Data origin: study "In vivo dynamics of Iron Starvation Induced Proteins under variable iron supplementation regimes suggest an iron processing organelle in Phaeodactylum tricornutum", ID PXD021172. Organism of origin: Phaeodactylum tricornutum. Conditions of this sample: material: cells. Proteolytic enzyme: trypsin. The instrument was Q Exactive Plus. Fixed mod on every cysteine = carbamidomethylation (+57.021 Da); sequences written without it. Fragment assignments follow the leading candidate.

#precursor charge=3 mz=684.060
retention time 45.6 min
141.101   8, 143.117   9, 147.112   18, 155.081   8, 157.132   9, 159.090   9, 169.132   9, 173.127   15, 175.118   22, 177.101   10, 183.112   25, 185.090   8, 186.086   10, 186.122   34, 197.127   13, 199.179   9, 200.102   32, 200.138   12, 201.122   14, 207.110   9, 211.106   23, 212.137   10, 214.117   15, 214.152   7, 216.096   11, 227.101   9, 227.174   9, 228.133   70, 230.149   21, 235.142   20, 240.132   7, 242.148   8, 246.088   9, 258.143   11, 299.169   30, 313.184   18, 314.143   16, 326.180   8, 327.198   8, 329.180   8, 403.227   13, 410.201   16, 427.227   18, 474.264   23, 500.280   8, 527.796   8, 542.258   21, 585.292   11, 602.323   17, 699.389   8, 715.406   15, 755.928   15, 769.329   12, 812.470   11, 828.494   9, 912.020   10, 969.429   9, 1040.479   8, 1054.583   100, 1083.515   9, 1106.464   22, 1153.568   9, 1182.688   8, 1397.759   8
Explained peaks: 1054.583 y10; 228.133 b2; 200.102 int(AQ); 299.169 b3; 474.264 y5; 211.106 b2-NH3; 230.149 int(TK); 427.227 b4; 313.184 int(AQI); 147.112 y1; 602.323 y6; 314.143 int(NAQ); 410.201 b4-NH3; 715.406 y7; 755.928 y14^2; 403.227 y4; 200.138 a2; 216.096 int(NT); 812.470 y15^2; 585.292 y6-NH3; 258.143 y2-NH3; 212.137 int(TK-H2O); 186.086 int(NA); 912.020 y17^2; 199.179 int(IL-CO); 227.101 int(PE); 828.494 y8; 227.174 int(IL); 242.148 int(QI); 327.198 int(TKP); 1397.759 y13; 329.180 y3-NH3; 527.796 y10^2; 699.389 y13^2; 214.152 int(QI-CO)
Candidate: LNAQILNTKPELLQAGAQK [confident, 99%]
Mods: none | Elemental formula: C90H156N26O28 | Calculated monoisotopic mass: 2049.1582 Da | Bond coverage: 12 of 18 | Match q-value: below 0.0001 | Source protein: SEC63 domain-containing protein (PTTT1_LOCUS16388, A0A8J9TJ48) | Taxon: Phaeodactylum tricornutum | Observed mass: 2049.158 Da | Order not shown by the fragments: L1-N2, N7-K9, P10-E11, G16-Q18